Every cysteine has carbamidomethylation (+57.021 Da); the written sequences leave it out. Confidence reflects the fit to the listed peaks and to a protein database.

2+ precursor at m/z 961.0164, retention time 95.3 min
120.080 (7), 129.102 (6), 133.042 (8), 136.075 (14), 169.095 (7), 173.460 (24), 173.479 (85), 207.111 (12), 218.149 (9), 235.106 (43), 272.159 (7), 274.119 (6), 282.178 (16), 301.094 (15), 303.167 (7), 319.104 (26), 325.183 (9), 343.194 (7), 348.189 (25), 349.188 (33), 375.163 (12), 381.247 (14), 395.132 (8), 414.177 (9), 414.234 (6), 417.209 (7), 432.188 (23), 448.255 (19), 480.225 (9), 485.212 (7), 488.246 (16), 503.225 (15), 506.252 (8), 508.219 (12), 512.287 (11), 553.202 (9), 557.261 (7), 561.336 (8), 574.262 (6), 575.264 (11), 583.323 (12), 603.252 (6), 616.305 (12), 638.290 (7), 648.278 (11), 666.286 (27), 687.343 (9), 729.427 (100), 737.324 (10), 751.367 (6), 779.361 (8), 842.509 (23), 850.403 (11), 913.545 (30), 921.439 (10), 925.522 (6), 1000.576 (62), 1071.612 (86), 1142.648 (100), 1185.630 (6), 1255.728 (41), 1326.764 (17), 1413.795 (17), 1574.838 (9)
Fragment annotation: 129.102: y1-H2O+, 133.042: Imm-C(cam), 136.075: Imm-Y, 169.095: internal-PA, 207.111: a2+, 218.149: y2+, 235.106: b2+, 272.159: internal-SAL, 274.119: internal-IC, 282.178: internal-ALP, 301.094: internal-CSA-H2O, 319.104: internal-CSA, 343.194: internal-SALA, 348.189: b3+, 349.188: y3+, 381.247: internal-PALV, 432.188: internal-AICS, 448.255: y4+, 480.225: a4+, 508.219: b4+, 512.287: internal-PALVM, 561.336: y5+, 583.323: internal-PALVMA, 638.290: a6+, 648.278: b6-H2O+, 666.286: b6+, 729.427: y7+, 779.361: b7+, 842.509: y8+, 850.403: b8+, 913.545: y9+, 921.439: b9+, 1000.576: y10+, 1071.612: y11+, 1142.648: y12+, 1255.728: y13+, 1326.764: y14+, 1413.795: y15+
Possible identities:
1. YAICSALAASALPALVMAK (prob. 99%)
Modified residues: only the fixed ones | Calculated monoisotopic mass: 1920.0213 Da | Mass error: -1.6 ppm | Explained intensity: 74% | Bond coverage: 15 of 18 | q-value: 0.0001 | Order not fixed by the main ion series: Y1-A2, P13-A14, A18-K19

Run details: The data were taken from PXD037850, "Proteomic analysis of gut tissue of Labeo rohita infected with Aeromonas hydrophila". The sample originates from Labeo rohita. Recorded for this sample: material: intestine tissue; treatment: vehicle (PBS injection); time: 48 hours post infection. Proteolytic enzyme: trypsin. Setup: Orbitrap Fusion, HCD.